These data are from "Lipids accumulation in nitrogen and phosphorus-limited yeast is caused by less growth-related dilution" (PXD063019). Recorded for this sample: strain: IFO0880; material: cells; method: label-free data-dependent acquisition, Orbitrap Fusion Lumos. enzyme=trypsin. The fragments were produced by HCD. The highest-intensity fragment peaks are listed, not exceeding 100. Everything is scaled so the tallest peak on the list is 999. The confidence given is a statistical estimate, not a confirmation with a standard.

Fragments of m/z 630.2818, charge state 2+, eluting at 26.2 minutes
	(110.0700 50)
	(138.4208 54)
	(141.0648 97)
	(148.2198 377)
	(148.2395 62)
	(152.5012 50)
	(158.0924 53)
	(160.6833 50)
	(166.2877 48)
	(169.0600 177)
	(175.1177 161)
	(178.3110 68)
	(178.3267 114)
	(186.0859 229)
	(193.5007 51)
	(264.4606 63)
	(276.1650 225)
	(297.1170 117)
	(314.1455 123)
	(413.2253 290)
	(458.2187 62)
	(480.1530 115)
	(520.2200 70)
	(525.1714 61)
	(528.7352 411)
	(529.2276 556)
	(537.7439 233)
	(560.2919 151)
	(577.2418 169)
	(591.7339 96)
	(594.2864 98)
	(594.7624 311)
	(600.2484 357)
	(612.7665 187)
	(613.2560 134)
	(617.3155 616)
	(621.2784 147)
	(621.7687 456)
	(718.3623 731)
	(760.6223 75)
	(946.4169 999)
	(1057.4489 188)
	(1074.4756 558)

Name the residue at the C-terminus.
Residue: arginine (R).

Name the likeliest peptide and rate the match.
ANQC[Nethylmaleimide]TGFHTR, probability 99%

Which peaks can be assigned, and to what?
y7 = 946.4169; y6 = 718.3623; y5 = 617.3155; y8 = 1074.4756; y8-NH3++ = 529.2276; prec-NH3++ = 621.7687; y8-H2O++ = 528.7352; y9++ = 594.7624; y3 = 413.2253; y8++ = 537.7439; b2 = 186.0859; y2 = 276.1650; y8-NH3 = 1057.4489; b2-NH3 = 169.0600; y1 = 175.1177; y4 = 560.2919; prec-H2O++ = 621.2784; b3 = 314.1455; b3-NH3 = 297.1170; b4-NH3 = 525.1714; a2 = 158.0924; H immonium = 110.0700

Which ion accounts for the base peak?
mz=946.4169; ion=y7; description=the last 7 residues (CTGFHTR), charge 1+

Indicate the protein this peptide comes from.
RHTO0S09e07470g1_1 (RHTO0S_09e07470g, A0A061B4D8, Rhodotorula toruloides), residues 319 to 328; number of other genes with the same peptide: 5.

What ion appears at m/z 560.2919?
The annotation at m/z 560.2919 is y4, which stands for the last 4 residues (FHTR), charge 1+.

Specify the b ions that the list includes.
b2 and b3.